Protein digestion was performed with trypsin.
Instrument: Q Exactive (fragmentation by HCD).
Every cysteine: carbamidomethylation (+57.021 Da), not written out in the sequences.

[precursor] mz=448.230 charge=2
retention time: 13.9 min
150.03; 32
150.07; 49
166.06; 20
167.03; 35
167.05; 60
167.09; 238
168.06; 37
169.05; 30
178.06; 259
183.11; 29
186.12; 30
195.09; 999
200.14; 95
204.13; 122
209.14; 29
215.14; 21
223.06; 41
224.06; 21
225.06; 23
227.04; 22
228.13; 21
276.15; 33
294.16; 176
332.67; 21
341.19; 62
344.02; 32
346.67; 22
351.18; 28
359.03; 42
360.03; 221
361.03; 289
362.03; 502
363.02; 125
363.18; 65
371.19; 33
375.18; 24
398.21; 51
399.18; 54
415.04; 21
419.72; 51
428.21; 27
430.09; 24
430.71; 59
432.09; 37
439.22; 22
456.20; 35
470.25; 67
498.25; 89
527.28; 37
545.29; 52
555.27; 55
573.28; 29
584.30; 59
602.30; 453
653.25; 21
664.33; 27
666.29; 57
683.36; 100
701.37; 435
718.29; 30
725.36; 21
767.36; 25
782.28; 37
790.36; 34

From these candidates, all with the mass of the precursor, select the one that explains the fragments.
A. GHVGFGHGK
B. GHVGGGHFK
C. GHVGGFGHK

Option A, GHVGFGHGK.

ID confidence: 0.99
Annotated peaks: y(2) +GK 204.13, y(3) +H 341.19, y(4) +G 398.21, y(5) +F 545.29, y(6) +G 602.30, y(7) +V 701.37, y(8)^2 +H 419.72, b(2) +GH 195.09, b(3) +V 294.16, b(4) +G 351.18, b(5) +F 498.25, b(6) +G 555.27, b(7)^2 +H 346.67, b(8)^2 +G 375.18, y(2)-18 186.12, b(3)-18 276.15, a(2) 167.09, a(5) 470.25, a(6) 527.28, parent-18^2 439.22, internal GFGH 399.18